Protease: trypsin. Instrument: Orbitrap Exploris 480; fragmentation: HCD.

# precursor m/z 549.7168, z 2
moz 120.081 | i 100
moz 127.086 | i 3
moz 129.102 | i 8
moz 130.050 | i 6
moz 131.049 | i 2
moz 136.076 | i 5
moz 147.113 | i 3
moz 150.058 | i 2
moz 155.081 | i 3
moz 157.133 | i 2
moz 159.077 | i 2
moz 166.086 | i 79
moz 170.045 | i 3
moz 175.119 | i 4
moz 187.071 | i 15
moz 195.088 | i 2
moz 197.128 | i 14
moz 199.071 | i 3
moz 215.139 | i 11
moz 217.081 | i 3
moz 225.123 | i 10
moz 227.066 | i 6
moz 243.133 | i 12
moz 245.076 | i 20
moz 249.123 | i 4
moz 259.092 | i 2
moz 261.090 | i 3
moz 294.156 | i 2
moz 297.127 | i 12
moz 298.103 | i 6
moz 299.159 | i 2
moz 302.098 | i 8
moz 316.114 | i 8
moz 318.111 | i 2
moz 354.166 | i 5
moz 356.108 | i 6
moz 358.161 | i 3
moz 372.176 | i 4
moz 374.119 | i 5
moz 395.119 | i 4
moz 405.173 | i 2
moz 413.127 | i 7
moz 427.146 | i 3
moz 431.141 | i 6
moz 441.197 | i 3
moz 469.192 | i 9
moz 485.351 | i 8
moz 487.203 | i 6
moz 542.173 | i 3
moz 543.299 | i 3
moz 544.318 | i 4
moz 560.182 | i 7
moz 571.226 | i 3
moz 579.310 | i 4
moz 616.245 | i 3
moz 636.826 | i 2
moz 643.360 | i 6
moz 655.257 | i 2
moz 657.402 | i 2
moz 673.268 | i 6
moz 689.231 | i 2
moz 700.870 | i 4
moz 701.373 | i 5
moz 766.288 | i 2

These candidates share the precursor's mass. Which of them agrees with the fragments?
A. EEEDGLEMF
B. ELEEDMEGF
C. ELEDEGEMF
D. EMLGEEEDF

Candidate C: ELEDEGEMF. Matched b and y ions by option: 5 for A, 4 for B, 7 for C and 2 for D.

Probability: 99%
Annotation:
  166.086 y1
  297.127 y2
  243.133 b2
  372.176 b3
  487.203 b4
  616.245 b5
  673.268 b6
  225.123 b2-H2O
  354.166 b3-H2O
  469.192 b4-H2O
  655.257 b6-H2O
  215.139 a2
  159.077 internal-EG-CO
  187.071 internal-EG
  217.081 internal-ED-CO
  227.066 internal-ED-H2O
  245.076 internal-ED
  261.090 internal-EM
  298.103 internal-EGE-H2O
  302.098 internal-DEG
  316.114 internal-EGE
  318.111 internal-GEM
  356.108 internal-EDE-H2O
  358.161 internal-LED
  374.119 internal-EDE
  431.141 internal-EDEG
  120.081 immonium F